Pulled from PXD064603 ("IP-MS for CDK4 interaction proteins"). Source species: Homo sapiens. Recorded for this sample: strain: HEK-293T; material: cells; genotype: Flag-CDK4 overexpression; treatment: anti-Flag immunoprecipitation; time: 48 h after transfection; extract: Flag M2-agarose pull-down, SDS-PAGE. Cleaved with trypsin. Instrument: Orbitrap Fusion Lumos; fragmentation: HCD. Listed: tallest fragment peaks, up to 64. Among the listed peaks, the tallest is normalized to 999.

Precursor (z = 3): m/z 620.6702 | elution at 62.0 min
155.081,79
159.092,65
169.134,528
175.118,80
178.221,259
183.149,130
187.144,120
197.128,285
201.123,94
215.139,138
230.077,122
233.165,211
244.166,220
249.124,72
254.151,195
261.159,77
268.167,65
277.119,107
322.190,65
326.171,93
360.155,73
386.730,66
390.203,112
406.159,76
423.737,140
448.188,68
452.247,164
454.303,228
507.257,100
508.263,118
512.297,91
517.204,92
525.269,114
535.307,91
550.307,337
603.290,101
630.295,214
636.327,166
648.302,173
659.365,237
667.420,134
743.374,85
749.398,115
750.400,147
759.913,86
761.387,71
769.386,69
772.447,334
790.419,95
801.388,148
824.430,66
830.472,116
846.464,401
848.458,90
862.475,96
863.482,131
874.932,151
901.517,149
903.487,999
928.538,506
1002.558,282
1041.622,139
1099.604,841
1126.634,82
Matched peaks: 175.12 = y1 | 322.19 = y2 | 508.26 = y3 | 636.33 = y4 | 846.46 = y6 | 423.74 = y6++ | 903.49 = y7 | 452.25 = y7++ | 1002.56 = y8 | 1099.60 = y9 | 550.31 = y9++ | 448.19 = b4 | 648.30 = b6 | 761.39 = b7 | 517.20 = b5-H2O | 630.30 = b6-H2O | 743.37 = b7-H2O | 155.08 = internal GP | 169.13 = internal PV-CO | 197.13 = internal PV | 201.12 = internal SL | 254.15 = internal PVG | 268.17 = internal GPI | 159.09 = imm. W
Match: C(+71.04)TATSLIPVGPIQWFR - 70%
Observed mass: 1858.989 Da